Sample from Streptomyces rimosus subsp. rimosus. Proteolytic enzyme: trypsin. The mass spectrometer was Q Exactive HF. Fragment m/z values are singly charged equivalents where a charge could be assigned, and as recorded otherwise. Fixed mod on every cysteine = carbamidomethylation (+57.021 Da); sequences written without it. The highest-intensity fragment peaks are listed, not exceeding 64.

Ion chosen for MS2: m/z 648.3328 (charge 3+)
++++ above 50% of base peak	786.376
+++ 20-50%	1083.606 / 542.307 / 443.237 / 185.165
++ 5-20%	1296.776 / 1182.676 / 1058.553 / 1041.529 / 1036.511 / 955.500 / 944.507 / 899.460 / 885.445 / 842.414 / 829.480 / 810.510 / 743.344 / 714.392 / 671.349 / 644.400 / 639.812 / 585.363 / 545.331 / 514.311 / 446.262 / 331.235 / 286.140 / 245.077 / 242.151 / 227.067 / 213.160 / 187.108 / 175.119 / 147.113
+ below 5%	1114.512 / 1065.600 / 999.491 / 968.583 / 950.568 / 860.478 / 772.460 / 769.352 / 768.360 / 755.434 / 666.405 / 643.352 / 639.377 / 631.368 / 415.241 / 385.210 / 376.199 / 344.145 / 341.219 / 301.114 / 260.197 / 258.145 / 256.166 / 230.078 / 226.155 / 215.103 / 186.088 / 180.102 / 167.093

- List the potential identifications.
  RTGGAVEDVNDGQVVDAIK, 0.99

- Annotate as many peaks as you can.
  147.113 is y1 | 186.088 is internal GQ | 187.108 is internal DV-CO | 215.103 is internal DV | 227.067 is internal ED-H2O | 230.078 is internal ND | 245.077 is internal ED | 260.197 is y2 | 286.140 is internal VDA | 301.114 is internal DGQ | 331.235 is y3 | 344.145 is internal VED | 385.210 is internal VVDA | 415.241 is y8²⁺ | 443.237 is b5 | 446.262 is y4 | 514.311 is a6 | 542.307 is b6 | 545.331 is y5 | 643.352 is a7 | 644.400 is y6 | 671.349 is b7 | 755.434 is y7-NH3 | 768.360 is b8-H2O | 769.352 is b8-NH3 | 772.460 is y7 | 786.376 is b8 | 829.480 is y8 | 885.445 is b9 | 944.507 is y9 | 999.491 is b10 | 1041.529 is y10-NH3 | 1058.553 is y10 | 1114.512 is b11

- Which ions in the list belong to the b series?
  b5, b6, b7, b8, b9, b10 and b11.

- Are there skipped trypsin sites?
  Uncut after R1; total 1.

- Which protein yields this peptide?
  Threonine synthase (thrC3, A0ABY3Z0Q9), residues 336 to 354.